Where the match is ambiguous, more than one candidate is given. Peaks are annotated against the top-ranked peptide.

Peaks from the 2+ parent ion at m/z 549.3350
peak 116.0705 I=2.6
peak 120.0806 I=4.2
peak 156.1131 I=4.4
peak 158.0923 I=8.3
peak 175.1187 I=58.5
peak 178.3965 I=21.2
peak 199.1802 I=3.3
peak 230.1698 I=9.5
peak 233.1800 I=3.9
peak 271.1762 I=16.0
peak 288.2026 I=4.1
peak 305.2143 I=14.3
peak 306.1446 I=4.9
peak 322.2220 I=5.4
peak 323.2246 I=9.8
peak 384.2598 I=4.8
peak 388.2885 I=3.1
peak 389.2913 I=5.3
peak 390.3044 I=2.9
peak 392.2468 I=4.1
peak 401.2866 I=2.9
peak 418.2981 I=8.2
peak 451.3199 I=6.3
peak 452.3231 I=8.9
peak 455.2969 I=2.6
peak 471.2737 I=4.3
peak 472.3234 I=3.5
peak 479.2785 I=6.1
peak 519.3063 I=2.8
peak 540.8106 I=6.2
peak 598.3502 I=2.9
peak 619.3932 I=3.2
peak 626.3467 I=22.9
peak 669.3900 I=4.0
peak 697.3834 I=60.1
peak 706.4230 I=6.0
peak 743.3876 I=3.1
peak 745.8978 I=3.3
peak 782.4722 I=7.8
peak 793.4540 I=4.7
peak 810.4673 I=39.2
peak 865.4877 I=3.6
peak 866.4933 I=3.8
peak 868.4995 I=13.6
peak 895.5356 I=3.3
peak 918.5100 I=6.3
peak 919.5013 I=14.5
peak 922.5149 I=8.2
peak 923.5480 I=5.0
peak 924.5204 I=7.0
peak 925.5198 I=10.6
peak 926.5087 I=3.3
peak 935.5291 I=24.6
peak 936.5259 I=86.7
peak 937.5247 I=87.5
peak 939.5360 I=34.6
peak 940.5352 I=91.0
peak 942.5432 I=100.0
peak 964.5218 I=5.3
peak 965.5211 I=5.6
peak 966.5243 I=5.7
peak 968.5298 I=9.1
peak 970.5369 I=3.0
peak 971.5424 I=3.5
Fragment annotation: {"y1 +R": 175.1187, "y2 +L": 288.2026, "y3 +L": 401.2866, "y4 +A": 472.3234, "y5 +F": 619.3932, "y6 +S": 706.4230, "b1 +(+304.21)-S": 392.2468, "b2 +S": 479.2785, "b3 +F": 626.3467, "b4 +A": 697.3834, "b5 +L": 810.4673, "b6 +L": 923.5480, "y1-NH3": 158.0923, "y2-NH3": 271.1762, "y3-NH3": 384.2598, "y4-NH3": 455.2969, "a3": 598.3502, "a4": 669.3900, "a5": 782.4722, "internal SFA": 306.1446, "Imm-F": 120.0806, "cleaved tag": 305.2143}
Best hit: (+304.21)-SSFALLR
Match confidence: high
PTMs: a TMTpro tag on the N-terminus; Formula: C44[13C]7H85N11[15N]2O13; Calculated monoisotopic mass: 1096.6565 Da; Cleavages seen: 6 of 6; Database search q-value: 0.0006; Protein match: 5'-3' exoribonuclease 1 (XRN1, P22147); Position in protein: 1155-1161; Protein's organism: Saccharomyces cerevisiae; Neutral mass: 1096.655 Da

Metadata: The sample was sourced from Saccharomyces cerevisiae. The study profiles proteome and phosphoproteome changes during S-phase progression and mitotic arrest in budding yeast. Triplicate cultures were synchronized in G1 with alpha factor and released into fresh medium (harvested at 30 and 40 min, early and late S-phase) or into nocodazole (harvested at 90 min, mitotic arrest). Samples were multiplexed with TMT isobaric tags. Experimental condition: strain: W303; material: cells; genotype: wild type; medium: YEPD (yeast extract, peptone, glucose); method: TMT isobaric labelling. Protease: trypsin. Spectra were acquired by HCD fragmentation.